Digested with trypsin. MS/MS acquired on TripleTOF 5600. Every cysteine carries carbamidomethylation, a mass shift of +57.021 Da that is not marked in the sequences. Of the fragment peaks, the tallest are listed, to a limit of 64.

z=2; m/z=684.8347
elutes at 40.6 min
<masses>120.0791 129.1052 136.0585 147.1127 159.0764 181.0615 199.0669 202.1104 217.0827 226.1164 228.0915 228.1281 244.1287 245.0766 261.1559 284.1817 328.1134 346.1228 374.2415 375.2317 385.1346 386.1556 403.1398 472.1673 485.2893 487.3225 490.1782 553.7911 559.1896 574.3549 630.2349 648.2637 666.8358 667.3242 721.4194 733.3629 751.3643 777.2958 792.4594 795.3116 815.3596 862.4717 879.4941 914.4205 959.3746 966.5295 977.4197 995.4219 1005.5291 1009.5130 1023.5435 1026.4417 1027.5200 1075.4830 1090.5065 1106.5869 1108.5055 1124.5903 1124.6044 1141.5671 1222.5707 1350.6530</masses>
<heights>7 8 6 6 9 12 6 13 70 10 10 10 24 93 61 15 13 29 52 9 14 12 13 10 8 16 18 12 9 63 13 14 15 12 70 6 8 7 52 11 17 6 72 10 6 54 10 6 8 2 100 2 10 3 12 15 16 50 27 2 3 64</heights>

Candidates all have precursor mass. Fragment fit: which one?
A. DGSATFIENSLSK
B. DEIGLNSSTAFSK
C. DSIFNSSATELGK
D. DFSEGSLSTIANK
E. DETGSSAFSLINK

DETGSSAFSLINK, listed as E.

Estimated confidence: near certain, 99%
Ions assigned: 147.11 is y1, 261.16 is y2, 374.24 is y3, 487.32 is y4, 574.35 is y5, 721.42 is y6, 792.46 is y7, 879.49 is y8, 966.53 is y9, 1023.54 is y10, 1124.59 is y11, 245.08 is b2, 346.12 is b3, 403.14 is b4, 490.18 is b5, 795.31 is b8, 995.42 is b10, 1108.51 is b11, 1222.57 is b12, 244.13 is y2-NH3, 862.47 is y8-NH3, 1005.53 is y10-H2O, 1106.59 is y11-H2O, 553.79 is y11-H2O²⁺, 328.11 is b3-H2O, 385.13 is b4-H2O, 472.17 is b5-H2O, 559.19 is b6-H2O, 630.23 is b7-H2O, 777.30 is b8-H2O, 977.42 is b10-H2O, 1090.51 is b11-H2O, 217.08 is a2, 159.08 is int. TG, 120.08 is immonium F